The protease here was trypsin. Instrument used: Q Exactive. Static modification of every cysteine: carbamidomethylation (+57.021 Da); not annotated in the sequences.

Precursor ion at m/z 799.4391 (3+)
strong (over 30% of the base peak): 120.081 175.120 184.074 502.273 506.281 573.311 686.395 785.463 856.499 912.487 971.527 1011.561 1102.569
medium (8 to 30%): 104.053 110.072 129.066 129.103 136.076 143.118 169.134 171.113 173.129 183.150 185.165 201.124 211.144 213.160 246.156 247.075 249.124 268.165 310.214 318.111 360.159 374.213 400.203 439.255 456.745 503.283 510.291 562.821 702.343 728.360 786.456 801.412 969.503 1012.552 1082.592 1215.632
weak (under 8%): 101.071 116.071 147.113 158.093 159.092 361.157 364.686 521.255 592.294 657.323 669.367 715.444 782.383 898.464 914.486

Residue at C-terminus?
That is arginine (R).

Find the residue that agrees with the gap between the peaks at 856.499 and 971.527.
A gap of 115.028 fits aspartate (D), residue mass 115.027.

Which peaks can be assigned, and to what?
y1 at 175.120, y2 at 246.156, y3 at 374.213, y4 at 502.273, y5 at 573.311, y6 at 686.395, y7 at 785.463, y8 at 856.499, y9 at 971.527, y10 at 1102.569, b2 at 171.113, b3 at 268.165, b9 at 898.464, b10 at 969.503, b11 at 1082.592, y1-NH3 at 158.093, y6-NH3 at 669.367, a2 at 143.118, int(PI-CO) at 183.150, int(IV-CO) at 185.165, int(PI) at 211.144, int(IV) at 213.160, int(MD) at 247.075, int(VPI) at 310.214, int(MDA) at 318.111, int(IMD) at 360.159, int(AM(ox)AA) at 361.157, int(PIVE) at 439.255, int(PIVEA) at 510.291, int(PIVEAM(ox)) at 657.323, imm(Q) at 101.071, imm(M) at 104.053

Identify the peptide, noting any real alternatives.
AVPIVEAM(ox)AALVIMDAVLAQQAR (0.98)

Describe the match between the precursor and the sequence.
Calc. m/z 799.4395, error -0.5 ppm.